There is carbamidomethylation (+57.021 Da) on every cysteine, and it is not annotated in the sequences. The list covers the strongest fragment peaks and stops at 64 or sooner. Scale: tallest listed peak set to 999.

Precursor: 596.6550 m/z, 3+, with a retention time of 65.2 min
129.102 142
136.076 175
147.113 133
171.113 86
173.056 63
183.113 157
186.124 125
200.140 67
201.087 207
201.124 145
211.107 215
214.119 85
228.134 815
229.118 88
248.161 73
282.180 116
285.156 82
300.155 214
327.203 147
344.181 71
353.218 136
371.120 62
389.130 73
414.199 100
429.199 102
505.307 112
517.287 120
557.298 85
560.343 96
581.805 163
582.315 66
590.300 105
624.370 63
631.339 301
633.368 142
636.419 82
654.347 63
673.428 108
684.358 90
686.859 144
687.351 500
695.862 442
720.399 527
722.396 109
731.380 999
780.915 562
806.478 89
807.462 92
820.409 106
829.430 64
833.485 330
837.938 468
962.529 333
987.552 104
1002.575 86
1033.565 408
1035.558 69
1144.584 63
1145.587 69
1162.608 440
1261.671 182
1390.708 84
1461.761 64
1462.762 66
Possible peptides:
#1 INVAEVEAELSQTRTK	almost certain, 99%
Modifications: none
Calculated mass: 1786.9425 Da
Precursor error: +0.4 ppm
Bond coverage: 14 of 15
Protein match: Zinc finger and BTB domain-containing protein 37 (ZBTB37, Q5TC79)
Position in protein: 129-144
Species: Homo sapiens
Residues the ladder does not order: T13-R14
Annotation:
* 129.10 = y1-H2O
* 147.11 = y1
* 171.11 = int VA
* 183.11 = int LS-H2O
* 186.12 = int NV-CO
* 200.14 = a2
* 201.09 = int AE
* 201.12 = int LS
* 211.11 = b2-NH3
* 214.12 = int NV
* 228.13 = b2
* 229.12 = int EV
* 248.16 = y2
* 285.16 = int NVA
* 300.16 = int VAE
* 327.20 = b3
* 414.20 = int NVAE
* 429.20 = int AEVE
* 505.31 = y4
* 517.29 = y9^2+
* 581.81 = y10^2+
* 631.34 = y11^2+
* 633.37 = y5
* 686.86 = y12-H2O^2+
* 687.35 = y12-NH3^2+
* 695.86 = y12^2+
* 720.40 = y6
* 731.38 = y13^2+
* 780.92 = y14^2+
* 829.43 = y15-NH3^2+
* 833.49 = y7
* 837.94 = y15^2+
* 962.53 = y8
* 1033.57 = y9
* 1144.58 = y10-H2O
* 1145.59 = y10-NH3
* 1162.61 = y10
* 1261.67 = y11
* 1390.71 = y12
* 1461.76 = y13
* 1462.76 = y13 M+1

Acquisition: The sample was obtained from Homo sapiens. Conditions of this sample: strain: U2OS; treatment: untreated; time: 0 h; extract: His10-SUMO-2 conjugate purification (denaturing). Digestion of the proteins employed trypsin. Dissociation method: HCD.